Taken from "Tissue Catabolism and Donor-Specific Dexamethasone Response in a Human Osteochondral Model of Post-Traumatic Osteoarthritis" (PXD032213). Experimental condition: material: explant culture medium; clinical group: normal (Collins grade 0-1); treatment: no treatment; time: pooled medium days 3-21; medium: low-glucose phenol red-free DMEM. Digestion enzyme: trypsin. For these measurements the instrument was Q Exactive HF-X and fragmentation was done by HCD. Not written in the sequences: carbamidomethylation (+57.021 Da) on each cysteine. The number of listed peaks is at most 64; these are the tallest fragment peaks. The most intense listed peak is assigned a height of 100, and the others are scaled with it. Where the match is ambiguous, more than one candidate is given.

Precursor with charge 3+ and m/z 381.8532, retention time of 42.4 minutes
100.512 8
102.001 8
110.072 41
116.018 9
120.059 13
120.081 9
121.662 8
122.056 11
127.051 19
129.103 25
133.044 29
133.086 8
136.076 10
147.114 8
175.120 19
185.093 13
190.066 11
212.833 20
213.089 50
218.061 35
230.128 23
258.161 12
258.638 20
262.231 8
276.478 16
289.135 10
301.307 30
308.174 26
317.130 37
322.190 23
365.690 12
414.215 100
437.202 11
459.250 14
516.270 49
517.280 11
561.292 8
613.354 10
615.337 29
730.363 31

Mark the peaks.
175.120 = y1 +R, 322.190 = y2 +F, 459.250 = y3 +H, 230.128 = y3^2+, 516.270 = y4 +G, 258.638 = y4^2+, 615.337 = y5 +V, 308.174 = y5^2+, 730.363 = y6 +D, 365.690 = y6^2+, 414.215 = y7^2+ +P, 276.478 = y7^3+, 218.061 = b2 +CG, 317.130 = b3 +V, 133.044 = a1, 190.066 = a2, 289.135 = a3, 185.093 = int. PD-CO, 213.089 = int. PD, 110.072 = imm H, 120.081 = imm F, 517.280 = y4 13C

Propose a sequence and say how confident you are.
1) CGVPDVGHFR (0.99)